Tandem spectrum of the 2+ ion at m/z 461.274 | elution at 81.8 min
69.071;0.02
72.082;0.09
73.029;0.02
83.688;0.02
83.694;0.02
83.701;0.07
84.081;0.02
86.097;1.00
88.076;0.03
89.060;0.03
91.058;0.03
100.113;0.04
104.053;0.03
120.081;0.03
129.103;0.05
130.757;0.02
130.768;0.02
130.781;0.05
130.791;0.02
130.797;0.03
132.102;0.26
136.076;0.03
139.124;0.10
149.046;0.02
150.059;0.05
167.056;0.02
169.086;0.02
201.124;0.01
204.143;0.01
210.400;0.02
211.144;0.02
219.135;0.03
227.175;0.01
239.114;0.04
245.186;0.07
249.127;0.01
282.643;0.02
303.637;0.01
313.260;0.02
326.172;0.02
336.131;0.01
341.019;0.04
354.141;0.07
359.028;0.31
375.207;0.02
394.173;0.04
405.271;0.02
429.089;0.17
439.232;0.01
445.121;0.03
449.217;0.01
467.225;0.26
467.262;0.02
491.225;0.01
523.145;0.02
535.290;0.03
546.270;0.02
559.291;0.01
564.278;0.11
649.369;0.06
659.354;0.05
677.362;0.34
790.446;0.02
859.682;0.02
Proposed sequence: THDLPLIL
Conf.: almost certain
Close rivals: none close
Calculated monoisotopic mass: 920.5331 Da
Intensity explained: 58%
Backbone bonds with an ion: 6 of 7
Protein match: Neutral amino acid transporter A (SLC1A4, P43007)
Taxon: Homo sapiens
Precursor neutral mass: 920.533 Da
Residues whose order the peaks leave open: T1-H2
Peak annotations: 132.102 y1; 245.186 y2; 239.114 b2; 354.141 b3; 467.225 b4; 564.278 b5; 282.643 b5++; 677.362 b6; 790.446 b7; 227.175 y2-H2O; 336.131 b3-H2O; 449.217 b4-H2O; 546.270 b5-H2O; 659.354 b6-H2O; 439.232 a4; 649.369 a6; 211.144 internal-LP; 326.172 internal-DLP; 86.097 immonium L/I

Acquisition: The sample material stems from Homo sapiens. Recorded for this sample: material: lung tumor tissue; clinical group: non-small cell lung carcinoma; extract: MHC class I immunoprecipitation (W6/32), eluted peptides. The peptides under study were measured in the absence of a protease digestion step. Instrument: orbitrap.